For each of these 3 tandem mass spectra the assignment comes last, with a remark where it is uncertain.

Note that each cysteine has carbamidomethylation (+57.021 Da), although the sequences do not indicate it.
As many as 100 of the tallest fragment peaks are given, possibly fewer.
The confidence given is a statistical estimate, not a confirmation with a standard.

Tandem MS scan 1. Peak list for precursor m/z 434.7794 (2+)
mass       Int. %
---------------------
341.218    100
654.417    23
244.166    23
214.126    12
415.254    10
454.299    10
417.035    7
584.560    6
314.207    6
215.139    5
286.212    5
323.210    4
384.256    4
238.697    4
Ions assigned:
244.166,y2 +PK
341.218,y3 +P
454.299,y4 +L
654.417,y5 +K(+72.02)
384.256,y6++ +L
215.139,b2 +TL
415.254,b3 +K(+72.02)
323.210,y3-H2O
286.212,internal-LK(+72.02)-CO
314.207,internal-LK(+72.02)
What it could be:
1. TLK(+72.02)LPPK	75%
2. another sequence or form	25%

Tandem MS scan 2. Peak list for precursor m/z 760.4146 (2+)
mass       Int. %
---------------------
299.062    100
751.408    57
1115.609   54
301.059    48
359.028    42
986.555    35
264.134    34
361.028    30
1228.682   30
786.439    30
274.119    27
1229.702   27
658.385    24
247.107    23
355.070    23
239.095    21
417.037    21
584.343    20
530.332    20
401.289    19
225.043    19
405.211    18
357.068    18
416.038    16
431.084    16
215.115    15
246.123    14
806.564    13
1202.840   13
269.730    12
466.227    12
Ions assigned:
401.289,y3 +LLR
530.332,y4 +E
658.385,y5 +Q
786.439,y6 +Q
986.555,y7 +K(+72.02)
1115.609,y8 +E
1228.682,y9 +L
405.211,b3 +QYL
274.119,b2-H2O
264.134,a2
751.408,parent-H2O++
What it could be:
1. QYLEK(+72.02)QQELLR	75%
2. another sequence or form	25%

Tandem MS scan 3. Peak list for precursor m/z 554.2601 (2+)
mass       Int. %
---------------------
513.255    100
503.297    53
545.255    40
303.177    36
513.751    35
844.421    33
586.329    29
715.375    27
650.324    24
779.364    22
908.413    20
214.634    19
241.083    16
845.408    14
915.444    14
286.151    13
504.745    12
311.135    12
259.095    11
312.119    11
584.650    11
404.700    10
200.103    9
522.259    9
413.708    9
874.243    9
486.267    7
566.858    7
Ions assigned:
303.177,y2 +QR
503.297,y3 +K(+72.02)
650.324,y4 +M(+15.99)
779.364,y5 +E
908.413,y6 +E
200.103,b2 +QA
286.151,y2-NH3
486.267,y3-NH3
586.329,y4-CH4SO
715.375,y5-CH4SO
311.135,b3-H2O
312.119,b3-NH3
522.259,parent-CH4SO++
545.255,parent-H2O++
What it could be:
1. QAEEM(+15.99)K(+72.02)QR	75%
2. another sequence or form	25%

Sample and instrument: The specimen is from Homo sapiens. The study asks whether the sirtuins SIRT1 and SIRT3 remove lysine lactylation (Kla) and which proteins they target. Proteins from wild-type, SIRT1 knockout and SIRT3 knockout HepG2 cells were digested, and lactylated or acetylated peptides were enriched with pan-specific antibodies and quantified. HepG2 cell lysates were digested in solution with trypsin. Peptides were enriched with pan anti-Kla or pan anti-Kac antibody beads in NETN buffer, eluted with 0.1% TFA, and analysed label-free on a Q Exactive HF. Sample details: strain: HepG2; material: cells; health: hepatoblastoma; genotype: SIRT1 knockout; extract: lysine lactylation peptide enrichment (pan anti-Kla). The proteins underwent trypsin digestion. Setup: Q Exactive HF, HCD.